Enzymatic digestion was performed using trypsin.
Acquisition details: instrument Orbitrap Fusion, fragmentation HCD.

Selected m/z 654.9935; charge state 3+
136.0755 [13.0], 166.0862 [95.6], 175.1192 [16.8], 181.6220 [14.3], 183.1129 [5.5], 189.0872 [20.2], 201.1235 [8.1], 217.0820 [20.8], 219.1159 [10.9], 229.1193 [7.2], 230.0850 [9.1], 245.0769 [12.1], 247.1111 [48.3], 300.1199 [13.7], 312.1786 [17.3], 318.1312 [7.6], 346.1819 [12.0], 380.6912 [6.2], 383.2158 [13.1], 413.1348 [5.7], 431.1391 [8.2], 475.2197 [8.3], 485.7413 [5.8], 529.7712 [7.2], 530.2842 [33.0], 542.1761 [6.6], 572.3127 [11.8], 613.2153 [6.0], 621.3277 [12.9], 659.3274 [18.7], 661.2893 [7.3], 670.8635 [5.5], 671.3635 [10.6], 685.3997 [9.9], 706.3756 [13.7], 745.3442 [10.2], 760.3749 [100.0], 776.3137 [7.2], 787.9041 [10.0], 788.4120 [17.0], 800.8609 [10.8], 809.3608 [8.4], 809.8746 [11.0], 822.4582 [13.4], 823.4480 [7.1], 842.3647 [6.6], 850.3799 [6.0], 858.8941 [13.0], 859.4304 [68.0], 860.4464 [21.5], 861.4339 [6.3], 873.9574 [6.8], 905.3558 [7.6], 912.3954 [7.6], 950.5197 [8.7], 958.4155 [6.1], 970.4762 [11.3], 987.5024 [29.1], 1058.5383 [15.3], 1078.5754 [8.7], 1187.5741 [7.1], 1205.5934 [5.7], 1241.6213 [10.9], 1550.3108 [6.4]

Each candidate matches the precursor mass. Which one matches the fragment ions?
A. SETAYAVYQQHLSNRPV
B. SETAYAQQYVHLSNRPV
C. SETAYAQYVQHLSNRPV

The answer is A. Matched b and y ions: 13 for A, 9 for B and 10 for C.

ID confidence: 0.99
Labelled peaks: immonium Y 136.0755, a(2) 189.0872, b(2) 217.0820, b(3)-H2O 300.1199, b(3) 318.1312, y(5) 572.3127, y(10)++ 621.3277, y(11)++ 670.8635, y(6) 685.3997, y(12)++ 706.3756, y(13)++ 787.9041, y(13)++ isotope 788.4120, y(7) 822.4582, y(15)++ 873.9574, y(8) 950.5197, y(9) 1078.5754, y(10) 1241.6213